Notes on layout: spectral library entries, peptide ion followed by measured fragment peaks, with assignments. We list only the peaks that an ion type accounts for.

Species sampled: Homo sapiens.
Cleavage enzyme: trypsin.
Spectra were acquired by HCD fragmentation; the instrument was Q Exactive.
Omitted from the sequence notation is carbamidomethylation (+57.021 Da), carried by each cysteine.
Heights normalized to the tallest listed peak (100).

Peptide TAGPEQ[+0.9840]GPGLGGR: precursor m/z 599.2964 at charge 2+
145.097; 22 = a2
155.081; 22 = b2-H2O
173.092; 17 = b2
175.119; 6 = y1
199.107; 11 = internal PE-CO
212.103; 7 = b3-H2O
227.102; 19 = internal PE
230.113; 8 = b3
232.140; 4 = y2
284.123; 18 = internal GPE
289.161; 22 = y3
356.145; 10 = internal PEQ[+0.9840]
413.165; 10 = internal GPEQ[+0.9840]
438.199; 4 = b5-H2O
459.268; 5 = y5
475.737; 8 = y10-H2O++
484.743; 43 = y10++
504.249; 6 = y11-H2O++
513.253; 13 = y11++
556.320; 54 = y6
590.295; 4 = parent-H2O++
613.340; 100 = y7
742.382; 57 = y8
853.412; 8 = y9-H2O
871.424; 26 = y9
968.481; 14 = y10
1025.499; 31 = y11
Probability: 0.99

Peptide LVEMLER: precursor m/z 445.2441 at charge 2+
158.092; 5 = y1-NH3
175.119; 32 = y1
185.165; 80 = a2
201.123; 11 = internal VE-CO
213.160; 19 = b2
215.139; 2 = internal LE-CO
229.118; 4 = internal VE
233.096; 4 = internal EM-CO
243.134; 6 = internal LE
261.090; 6 = internal EM
287.134; 6 = y2-NH3
304.162; 6 = y2
342.203; 3 = b3
400.219; 5 = y3-NH3
417.244; 9 = y3
548.285; 32 = y4
659.318; 19 = y5-H2O
677.328; 100 = y5
776.396; 22 = y6
Probability: 0.99

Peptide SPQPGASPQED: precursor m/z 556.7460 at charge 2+
129.066; 8 = internal GA
134.044; 45 = y1
155.081; 7 = internal PG
157.097; 15 = a2
185.092; 18 = b2
198.124; 11 = internal PQ-CO
216.098; 7 = internal GAS
226.118; 99 = internal PQ
240.098; 8 = internal QE-H2O
245.077; 100 = y2-H2O
258.108; 6 = internal QE
263.088; 11 = y2
285.154; 6 = a3
295.139; 36 = b3-H2O
313.150; 69 = b3
337.149; 9 = internal PQE-H2O
355.161; 25 = internal PQE
373.134; 11 = y3-H2O
391.145; 5 = y3
410.201; 10 = b4
442.193; 9 = internal SPQE
467.224; 6 = b5
471.171; 21 = y4-NH3
488.196; 28 = y4
510.264; 12 = a6
520.254; 21 = b6-H2O
521.238; 12 = b6-NH3
538.262; 58 = b6
575.229; 9 = y5
597.297; 5 = a7
607.282; 41 = b7-H2O
625.293; 70 = b7
722.340; 6 = b8
800.343; 8 = y8
832.391; 8 = b9-H2O
850.407; 20 = b9
Probability: 0.99

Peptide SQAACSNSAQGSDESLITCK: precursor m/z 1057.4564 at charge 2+
133.043; 12 = imm C(cam)
147.113; 8 = y1
216.098; 52 = b2
262.086; 20 = internal TC
270.109; 8 = b3-NH3
287.135; 81 = b3
303.110; 9 = internal AAC
307.142; 45 = y2
358.172; 27 = b4
408.190; 100 = y3
521.274; 34 = y4
721.389; 15 = y6
850.429; 23 = y7
965.475; 15 = y8
1052.475; 15 = y9
1109.518; 70 = y10
1220.550; 19 = y11-NH3
1237.567; 13 = y11
1308.616; 23 = y12
1395.642; 19 = y13
1596.726; 23 = y15
1756.756; 18 = y16
Probability: 0.99